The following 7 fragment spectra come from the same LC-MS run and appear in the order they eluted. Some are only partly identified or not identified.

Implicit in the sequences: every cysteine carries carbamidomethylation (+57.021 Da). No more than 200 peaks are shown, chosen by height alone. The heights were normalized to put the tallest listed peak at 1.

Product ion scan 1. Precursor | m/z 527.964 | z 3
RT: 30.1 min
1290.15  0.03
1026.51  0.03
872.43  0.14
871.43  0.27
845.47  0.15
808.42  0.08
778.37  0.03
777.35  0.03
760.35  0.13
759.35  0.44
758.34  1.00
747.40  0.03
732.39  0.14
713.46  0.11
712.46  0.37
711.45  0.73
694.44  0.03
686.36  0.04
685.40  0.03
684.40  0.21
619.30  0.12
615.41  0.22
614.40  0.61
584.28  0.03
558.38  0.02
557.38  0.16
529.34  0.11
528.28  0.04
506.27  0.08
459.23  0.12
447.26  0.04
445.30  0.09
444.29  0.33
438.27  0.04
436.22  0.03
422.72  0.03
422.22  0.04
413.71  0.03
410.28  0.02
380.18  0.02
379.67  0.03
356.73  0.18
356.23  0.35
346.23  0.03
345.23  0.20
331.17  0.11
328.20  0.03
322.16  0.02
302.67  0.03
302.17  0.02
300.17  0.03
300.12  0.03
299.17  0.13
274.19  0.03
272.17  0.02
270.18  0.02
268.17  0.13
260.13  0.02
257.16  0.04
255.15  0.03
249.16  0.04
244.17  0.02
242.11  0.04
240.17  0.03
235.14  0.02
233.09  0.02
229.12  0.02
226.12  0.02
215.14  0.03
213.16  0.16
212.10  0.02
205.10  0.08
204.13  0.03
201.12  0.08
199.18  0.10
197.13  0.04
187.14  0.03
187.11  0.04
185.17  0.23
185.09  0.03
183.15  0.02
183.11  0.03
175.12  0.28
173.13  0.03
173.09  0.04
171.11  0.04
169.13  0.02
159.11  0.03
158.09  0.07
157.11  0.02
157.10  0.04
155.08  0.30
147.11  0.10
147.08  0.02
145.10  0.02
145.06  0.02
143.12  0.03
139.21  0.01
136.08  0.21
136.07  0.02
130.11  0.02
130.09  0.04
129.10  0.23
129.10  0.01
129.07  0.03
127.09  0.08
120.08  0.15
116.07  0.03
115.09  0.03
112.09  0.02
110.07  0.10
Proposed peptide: SSRQPSDLPGIVAVR (confident, 99%)
Peak annotations:
- 758.34: b7
- 711.45: y7
- 614.40: y6
- 759.35: b7 isotope
- 712.46: y7 isotope
- 356.23: y7++
- 444.29: y4
- 155.08: PG internal
- 175.12: y1
- 871.43: b8
- 185.17: IV-CO internal
- 615.41: y6 isotope
- 345.23: y3
- 356.73: y7++ isotope
- 213.16: IV internal
- 557.38: y5
- 872.43: b8 isotope
- 268.17: LPG internal
- 760.35: b7 2nd isotope
- 459.23: b4
- 713.46: y7 2nd isotope
- 331.17: b3
- 445.30: y4 isotope
- 201.12: DL-CO internal
- 127.09: PG-CO internal
- 158.09: y1-NH3
- 171.11: GI internal
- 157.10: PS-CO internal
- 257.16: y2-NH3
- 438.27: PGIVA internal
- 379.67: b7++
- 436.22: b8++
- 143.12: GI-CO internal
- 300.12: PSD internal
- 274.19: y2
- 328.20: y3-NH3
- 185.09: PS internal
- 346.23: y3 isotope
- 112.09: imm(R-NH3)
- 270.18: GIV internal
- 147.08: a2
- 229.12: DL internal
- 380.18: b7++ isotope
- 226.12: QP internal
- 322.16: b6++
- 157.11: y1-H2O

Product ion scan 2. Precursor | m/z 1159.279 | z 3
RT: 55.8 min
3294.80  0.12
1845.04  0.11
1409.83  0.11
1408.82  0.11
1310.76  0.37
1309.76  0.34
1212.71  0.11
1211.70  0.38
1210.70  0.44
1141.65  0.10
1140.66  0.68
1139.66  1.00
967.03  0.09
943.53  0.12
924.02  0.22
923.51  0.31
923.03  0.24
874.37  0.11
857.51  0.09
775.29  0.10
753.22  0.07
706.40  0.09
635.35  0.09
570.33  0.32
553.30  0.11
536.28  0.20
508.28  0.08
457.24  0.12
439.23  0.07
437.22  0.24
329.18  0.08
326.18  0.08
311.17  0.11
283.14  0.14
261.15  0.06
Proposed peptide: NLTQIPDSDNM(ox)VVTSPGPGQVVAPVSGNNLGILR (fairly confident, 90%)
Peak annotations:
- 1139.66: y11
- 1140.66: y11 isotope
- 1210.70: y12
- 1211.70: y12 isotope
- 1310.76: y13 isotope
- 1309.76: y13
- 570.33: b5
- 923.03: y19++
- 437.22: PGPGQ internal
- 536.28: PGPGQV internal
- 283.14: PGQ internal
- 943.53: y9
- 457.24: b4
- 311.17: b3-H2O
- 1409.83: y14 isotope
- 1212.71: y12 2nd isotope
- 553.30: b5-NH3
- 1408.82: y14
- 1845.04: y19
- 329.18: b3
- 439.23: b4-H2O

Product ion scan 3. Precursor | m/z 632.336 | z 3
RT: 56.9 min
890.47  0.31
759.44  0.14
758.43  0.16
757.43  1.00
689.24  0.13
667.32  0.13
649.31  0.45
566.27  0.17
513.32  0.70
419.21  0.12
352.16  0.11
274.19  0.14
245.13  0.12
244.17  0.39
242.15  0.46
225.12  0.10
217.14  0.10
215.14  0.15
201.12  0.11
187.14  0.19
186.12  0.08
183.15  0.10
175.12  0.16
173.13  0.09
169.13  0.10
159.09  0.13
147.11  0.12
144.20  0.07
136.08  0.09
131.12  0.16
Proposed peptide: (pyro)-QLHGFTITEQPFPLQR (fairly confident, 90%)
Peak annotations:
- 757.43: y6
- 513.32: y4
- 242.15: LQ internal
- 649.31: b6-H2O
- 187.14: TI-CO internal
- 566.27: b5
- 758.43: y6 isotope
- 175.12: y1
- 215.14: TI internal
- 667.32: b6
- 419.21: b4
- 245.13: PF internal
- 217.14: PF-CO internal
- 225.12: b2

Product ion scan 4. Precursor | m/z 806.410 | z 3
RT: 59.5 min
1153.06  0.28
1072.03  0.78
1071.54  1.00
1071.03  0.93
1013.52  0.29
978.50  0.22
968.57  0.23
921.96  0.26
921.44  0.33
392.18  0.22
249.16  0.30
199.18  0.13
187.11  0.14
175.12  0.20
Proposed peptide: IYDALDITLIERGESFYQDR (tentative, 60%); anything else (tentative, 40%)
Peak annotations:
- 1071.54: y18++ isotope
- 1071.03: y18++
- 921.44: y15++
- 249.16: a2
- 1013.52: y17++
- 392.18: b3
- 175.12: y1

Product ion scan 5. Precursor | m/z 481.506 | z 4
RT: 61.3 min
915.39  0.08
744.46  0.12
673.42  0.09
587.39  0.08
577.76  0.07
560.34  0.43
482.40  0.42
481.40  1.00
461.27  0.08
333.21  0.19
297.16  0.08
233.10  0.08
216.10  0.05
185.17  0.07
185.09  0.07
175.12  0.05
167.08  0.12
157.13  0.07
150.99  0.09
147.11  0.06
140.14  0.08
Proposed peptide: EMSGDVKDAFVAIVQSVK (fairly confident, 90%)
Peak annotations:
- 560.34: y5
- 333.21: y3
- 744.46: y7
- 673.42: y6
- 233.10: a2
- 915.39: b9-H2O
- 461.27: y4
- 147.11: y1
- 216.10: QS internal

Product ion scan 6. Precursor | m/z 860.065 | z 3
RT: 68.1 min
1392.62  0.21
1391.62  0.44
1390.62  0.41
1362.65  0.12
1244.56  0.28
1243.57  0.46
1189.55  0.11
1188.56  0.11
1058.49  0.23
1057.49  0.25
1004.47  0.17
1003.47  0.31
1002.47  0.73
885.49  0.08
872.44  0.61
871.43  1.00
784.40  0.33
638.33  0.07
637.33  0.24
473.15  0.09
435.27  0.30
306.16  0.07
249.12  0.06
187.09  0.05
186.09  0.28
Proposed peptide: ANLTERQEDGEFWMSFSDFLR (fairly confident, 90%)
Peak annotations:
- 871.43: y7
- 1002.47: y8
- 872.44: y7 isotope
- 1243.57: b11
- 1391.62: b12 isotope
- 1390.62: b12
- 784.40: y6
- 1003.47: y8 isotope
- 435.27: y3
- 186.09: b2
- 1057.49: b9
- 637.33: y5
- 1058.49: b9 isotope
- 1392.62: b12 2nd isotope
- 1004.47: y8 2nd isotope
- 1188.56: y9
- 638.33: y5 isotope

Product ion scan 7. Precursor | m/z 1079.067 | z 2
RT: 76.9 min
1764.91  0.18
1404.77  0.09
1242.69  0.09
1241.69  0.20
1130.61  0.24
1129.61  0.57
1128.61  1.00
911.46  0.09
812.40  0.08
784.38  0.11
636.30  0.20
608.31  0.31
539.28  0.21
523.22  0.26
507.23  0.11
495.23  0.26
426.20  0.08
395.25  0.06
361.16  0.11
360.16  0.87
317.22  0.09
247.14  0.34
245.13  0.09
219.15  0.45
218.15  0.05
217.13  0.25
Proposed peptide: FVFPFDYLPAEQLCIVAK (fairly confident, 90%)
Peak annotations:
- 1128.61: y10
- 360.16: PFD internal
- 1129.61: y10 isotope
- 219.15: a2
- 247.14: b2
- 523.22: PFDY internal
- 217.13: FP-CO internal
- 1130.61: y10 2nd isotope
- 539.28: PAEQL internal
- 1241.69: y11
- 636.30: PFDYL internal
- 507.23: FPFD internal
- 361.16: PFD internal isotope
- 1404.77: y12
- 245.13: FP internal
- 317.22: y3
- 1242.69: y11 isotope
- 426.20: PAEQ internal
- 218.15: y2

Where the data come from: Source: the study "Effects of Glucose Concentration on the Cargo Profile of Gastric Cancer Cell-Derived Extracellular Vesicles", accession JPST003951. Species: Mus musculus. The sample: strain: GAN-KP gastric cancer cells; material: extracellular vesicles from conditioned medium. Digested with trypsin. Data acquired on Q Exactive.